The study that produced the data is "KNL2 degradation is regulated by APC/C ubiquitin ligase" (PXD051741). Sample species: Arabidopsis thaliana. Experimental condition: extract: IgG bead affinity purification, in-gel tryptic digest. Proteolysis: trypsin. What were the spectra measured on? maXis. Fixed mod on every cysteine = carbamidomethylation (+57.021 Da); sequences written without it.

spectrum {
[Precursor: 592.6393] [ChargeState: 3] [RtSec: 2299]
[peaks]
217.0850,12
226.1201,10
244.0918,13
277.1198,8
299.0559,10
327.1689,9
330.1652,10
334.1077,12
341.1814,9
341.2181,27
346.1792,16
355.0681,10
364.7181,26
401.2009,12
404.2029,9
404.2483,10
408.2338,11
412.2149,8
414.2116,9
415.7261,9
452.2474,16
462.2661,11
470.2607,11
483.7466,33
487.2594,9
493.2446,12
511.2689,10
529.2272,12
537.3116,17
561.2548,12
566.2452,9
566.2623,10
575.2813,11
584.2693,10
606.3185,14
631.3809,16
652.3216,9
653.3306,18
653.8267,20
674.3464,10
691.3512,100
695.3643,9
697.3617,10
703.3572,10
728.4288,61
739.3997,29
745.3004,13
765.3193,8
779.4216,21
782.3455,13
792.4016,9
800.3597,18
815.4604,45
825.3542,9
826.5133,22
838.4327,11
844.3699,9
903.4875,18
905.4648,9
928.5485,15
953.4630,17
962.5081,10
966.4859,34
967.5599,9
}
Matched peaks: y4 (493.2446); y7 +S[Dehydrated]YG (782.3455); y13^2 (653.8267); b3 +IIN (341.2181); b4 +E (470.2607); b7 +PTA (739.3997); y7-NH3 (765.3193); b4-H2O (452.2474)
Peptide matches: {"IINEPTAAALS[Dehydrated]YGMTNK": "30%", "something else": "70%"}
Measured neutral mass: 1774.896 Da